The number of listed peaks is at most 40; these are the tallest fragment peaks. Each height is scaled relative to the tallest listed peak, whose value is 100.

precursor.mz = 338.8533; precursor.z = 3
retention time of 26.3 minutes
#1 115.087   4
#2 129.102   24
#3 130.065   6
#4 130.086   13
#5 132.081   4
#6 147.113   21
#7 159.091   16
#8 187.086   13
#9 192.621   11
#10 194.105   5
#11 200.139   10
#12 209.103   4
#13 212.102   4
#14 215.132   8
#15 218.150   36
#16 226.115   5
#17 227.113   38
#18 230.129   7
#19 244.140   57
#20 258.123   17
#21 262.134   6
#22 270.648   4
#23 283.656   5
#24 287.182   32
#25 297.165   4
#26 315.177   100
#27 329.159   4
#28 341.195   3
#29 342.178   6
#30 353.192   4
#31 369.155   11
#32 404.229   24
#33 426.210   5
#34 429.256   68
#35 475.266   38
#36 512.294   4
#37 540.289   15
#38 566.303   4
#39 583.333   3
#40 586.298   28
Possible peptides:
- SRAPQAWAK - 0.99
Chemical formula: C45H71N15O12
Calculated monoisotopic mass: 1013.5407 Da
Cleavages seen: 6 of 8
Protein's organism: Homo sapiens
Precursor neutral mass: 1013.538 Da
Order not fixed by the main ion series: S1-R2, P4-Q5
Assigned peaks: 147.113: y1; 218.150: y2; 404.229: y3; 475.266: y4; 244.140: b2; 315.177: b3; 540.289: b5; 270.648: b5++; 129.102: y1-H2O; 130.086: y1-NH3; 200.139: y2-H2O; 194.105: y3-NH3++; 586.298: y5-NH3; 342.178: y6-NH3++; 227.113: b2-NH3; 297.165: b3-H2O; 262.134: b5-NH3++; 426.210: b8-NH3++; 287.182: a3; 512.294: a5; 230.129: internal AW-CO; 258.123: internal AW; 329.159: internal AWA; 159.091: immonium W

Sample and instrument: This one is from Homo sapiens. Proteins were digested with trypsin. Fragmentation: HCD.